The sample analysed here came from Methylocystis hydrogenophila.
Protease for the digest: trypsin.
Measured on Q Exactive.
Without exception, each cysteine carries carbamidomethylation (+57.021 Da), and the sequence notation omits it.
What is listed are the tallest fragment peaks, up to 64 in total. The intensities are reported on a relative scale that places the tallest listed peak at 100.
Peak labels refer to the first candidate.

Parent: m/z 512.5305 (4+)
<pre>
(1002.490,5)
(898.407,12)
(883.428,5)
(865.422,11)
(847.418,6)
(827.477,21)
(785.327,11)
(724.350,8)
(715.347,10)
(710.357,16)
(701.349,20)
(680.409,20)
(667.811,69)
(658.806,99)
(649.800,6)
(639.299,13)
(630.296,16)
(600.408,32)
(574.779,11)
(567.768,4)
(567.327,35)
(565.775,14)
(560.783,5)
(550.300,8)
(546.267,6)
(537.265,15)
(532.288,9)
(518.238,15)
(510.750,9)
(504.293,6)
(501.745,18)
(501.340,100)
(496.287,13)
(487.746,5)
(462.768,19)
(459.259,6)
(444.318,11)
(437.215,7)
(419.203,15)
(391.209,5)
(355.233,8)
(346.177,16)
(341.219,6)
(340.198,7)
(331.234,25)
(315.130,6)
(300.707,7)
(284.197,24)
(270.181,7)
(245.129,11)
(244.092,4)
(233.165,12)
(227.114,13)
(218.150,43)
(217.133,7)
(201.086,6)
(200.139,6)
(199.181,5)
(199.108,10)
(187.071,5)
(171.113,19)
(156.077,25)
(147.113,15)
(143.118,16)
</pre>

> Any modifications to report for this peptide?
No reportable modification.

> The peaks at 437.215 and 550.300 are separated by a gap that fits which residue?
The match is leucine or isoleucine (L/I): gap 113.085, residue mass 113.084.

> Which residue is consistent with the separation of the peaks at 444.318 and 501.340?
Observed 57.022, residue mass 57.021, matched to glycine (G).

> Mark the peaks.
147.113 (y1 +K), 218.150 (y2 +A), 331.234 (y3 +I), 444.318 (y4 +L), 501.340 (y5 +G), 600.408 (y6 +V), 300.707 (y6^2), 201.086 (b2 +EA), 437.215 (b4 +VH), 550.300 (b5 +L), 883.428 (b8 +TTM), 510.750 (b9^2 +H), 546.267 (b10^2 +A), 574.779 (b11^2 +G), 639.299 (b12^2 +E), 667.811 (b13^2 +G), 724.350 (b14^2 +L), 200.139 (y2-H2O), 419.203 (b4-H2O), 532.288 (b5-H2O), 865.422 (b8-H2O), 1002.490 (b9-H2O), 501.745 (b9-H2O^2), 537.265 (b10-H2O^2), 565.775 (b11-H2O^2), 630.296 (b12-H2O^2), 658.806 (b13-H2O^2), 715.347 (b14-H2O^2), 143.118 (internal AV-CO), 171.113 (internal AV), 187.071 (internal GE), 244.092 (internal GEG), 270.181 (internal GLV), 284.197 (internal GLI), 315.130 (internal AGEG), 355.233 (internal GLIA)

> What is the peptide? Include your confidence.
EAVHLTTMHAGEGLVGLIAK
How sure: confident, 99%